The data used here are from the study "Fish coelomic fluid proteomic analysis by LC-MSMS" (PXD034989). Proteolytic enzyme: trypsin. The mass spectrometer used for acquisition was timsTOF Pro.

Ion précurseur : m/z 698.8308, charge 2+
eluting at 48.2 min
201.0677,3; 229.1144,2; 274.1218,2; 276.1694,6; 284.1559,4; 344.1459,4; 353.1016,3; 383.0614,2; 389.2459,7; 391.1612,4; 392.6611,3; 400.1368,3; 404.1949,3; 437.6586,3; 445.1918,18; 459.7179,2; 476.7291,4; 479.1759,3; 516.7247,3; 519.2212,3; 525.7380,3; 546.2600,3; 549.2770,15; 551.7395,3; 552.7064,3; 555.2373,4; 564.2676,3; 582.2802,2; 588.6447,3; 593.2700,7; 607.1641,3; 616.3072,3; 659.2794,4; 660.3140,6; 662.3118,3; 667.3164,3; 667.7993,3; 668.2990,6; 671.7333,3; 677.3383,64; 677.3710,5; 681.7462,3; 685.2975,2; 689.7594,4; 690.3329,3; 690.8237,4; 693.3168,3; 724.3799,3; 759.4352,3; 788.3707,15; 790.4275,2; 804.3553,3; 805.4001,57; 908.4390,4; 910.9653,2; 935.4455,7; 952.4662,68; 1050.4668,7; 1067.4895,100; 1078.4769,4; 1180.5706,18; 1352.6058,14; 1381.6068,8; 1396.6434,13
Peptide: TDIDFQQC[Carbamidomethyl]ITR
Conf.: 99%
Other possibilities: none found
PTMs: carbamidomethylation on C8; Molecular formula: C58H93N17O21S; Calculated mass: 1395.6453 Da; Share of listed intensity explained: 74%; Measured neutral mass: 1395.647 Da
Fragment assignments:
y2	276.1694
y3	389.2459
y4	549.2770
y5	677.3383
y6	805.4001
y7	952.4662
y7²⁺	476.7291
y8	1067.4895
y9	1180.5706
b4	445.1918
y5-NH3	660.3140
y6-NH3	788.3707
y7-NH3	935.4455
y8-NH3	1050.4668
y8-NH3²⁺	525.7380
y9-NH3²⁺	582.2802
precursor	1396.6434
int. C[Carbamidomethyl]I	274.1218
int. DID	344.1459
int. DFQ	391.1612
int. FQQ	404.1949
int. DFQQ	519.2212